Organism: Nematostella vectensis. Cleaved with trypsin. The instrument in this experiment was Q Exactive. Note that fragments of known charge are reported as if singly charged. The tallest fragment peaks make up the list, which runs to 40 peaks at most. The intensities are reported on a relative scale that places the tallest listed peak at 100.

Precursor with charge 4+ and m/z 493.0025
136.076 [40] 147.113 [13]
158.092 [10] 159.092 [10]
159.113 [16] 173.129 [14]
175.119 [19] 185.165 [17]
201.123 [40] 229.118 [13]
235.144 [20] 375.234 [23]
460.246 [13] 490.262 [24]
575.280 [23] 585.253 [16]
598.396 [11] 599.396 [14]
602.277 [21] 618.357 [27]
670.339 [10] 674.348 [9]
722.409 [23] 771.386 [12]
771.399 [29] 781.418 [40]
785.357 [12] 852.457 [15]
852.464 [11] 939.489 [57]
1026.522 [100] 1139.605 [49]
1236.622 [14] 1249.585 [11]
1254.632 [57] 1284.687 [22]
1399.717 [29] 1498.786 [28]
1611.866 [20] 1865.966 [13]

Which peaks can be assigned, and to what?
175.119 (y1), 375.234 (y3), 490.262 (y4), 618.357 (y5), 781.418 (y6), 852.457 (y7), 939.489 (y8), 1026.522 (y9), 1139.605 (y10), 1254.632 (y11), 602.277 (b5), 158.092 (y1-NH3), 1236.622 (y11-H2O), 585.253 (b5-NH3), 173.129 (int. LS-CO), 201.123 (int. LS), 229.118 (int. LD), 136.076 (Y immonium)

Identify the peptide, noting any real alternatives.
TKEENLDLSSAYKDSLR (very high)

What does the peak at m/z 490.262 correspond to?
m/z 490.262, ion y4, the last 4 residues (DSLR), charge 1+.

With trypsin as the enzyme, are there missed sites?
2; cleavage was missed after K2 and K13.

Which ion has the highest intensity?
Peak at m/z 1026.522, assigned y9: the last 9 residues (SSAYKDSLR), charge 1+.